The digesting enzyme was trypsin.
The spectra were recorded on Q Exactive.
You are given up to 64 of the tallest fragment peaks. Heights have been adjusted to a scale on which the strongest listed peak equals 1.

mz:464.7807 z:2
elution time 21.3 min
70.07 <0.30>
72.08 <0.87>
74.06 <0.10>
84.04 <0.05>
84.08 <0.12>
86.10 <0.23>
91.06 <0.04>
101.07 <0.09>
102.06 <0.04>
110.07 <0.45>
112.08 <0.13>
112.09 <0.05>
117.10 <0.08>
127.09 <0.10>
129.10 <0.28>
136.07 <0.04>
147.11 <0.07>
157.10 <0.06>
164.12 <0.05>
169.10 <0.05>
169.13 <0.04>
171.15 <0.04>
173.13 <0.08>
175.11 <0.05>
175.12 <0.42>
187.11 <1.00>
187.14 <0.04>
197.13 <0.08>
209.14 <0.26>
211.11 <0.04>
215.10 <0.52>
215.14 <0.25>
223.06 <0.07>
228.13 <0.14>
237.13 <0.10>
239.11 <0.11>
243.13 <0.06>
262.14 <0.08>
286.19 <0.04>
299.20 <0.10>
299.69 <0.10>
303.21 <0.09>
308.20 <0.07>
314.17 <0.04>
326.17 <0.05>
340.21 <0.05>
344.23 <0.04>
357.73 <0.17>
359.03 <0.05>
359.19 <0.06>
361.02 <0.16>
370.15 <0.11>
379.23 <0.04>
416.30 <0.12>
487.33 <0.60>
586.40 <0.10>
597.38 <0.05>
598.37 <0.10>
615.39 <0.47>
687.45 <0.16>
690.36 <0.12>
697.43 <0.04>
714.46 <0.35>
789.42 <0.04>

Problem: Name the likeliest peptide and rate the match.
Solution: DVVQALKR
P(correct): 0.99

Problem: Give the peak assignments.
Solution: 175.12 is y1, 303.21 is y2, 416.30 is y3, 487.33 is y4, 615.39 is y5, 308.20 is y5^2, 714.46 is y6, 357.73 is y6^2, 215.10 is b2, 314.17 is b3, 286.19 is y2-NH3, 598.37 is y5-NH3, 299.69 is y5-NH3^2, 697.43 is y6-NH3, 187.11 is a2, 228.13 is int VQ, 72.08 is imm(V), 84.04 is imm(Q-NH3), 84.08 is imm(K-NH3), 86.10 is imm(L/I), 101.07 is imm(Q), 112.09 is imm(R-NH3)

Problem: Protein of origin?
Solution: Putative Regulator protein, AsnC family (NITMOv2_2239, A0A0K2GCH1), residues 18 to 25.

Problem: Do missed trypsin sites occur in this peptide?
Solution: It contains 1, located after K7.

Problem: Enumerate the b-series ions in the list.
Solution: b2 and b3.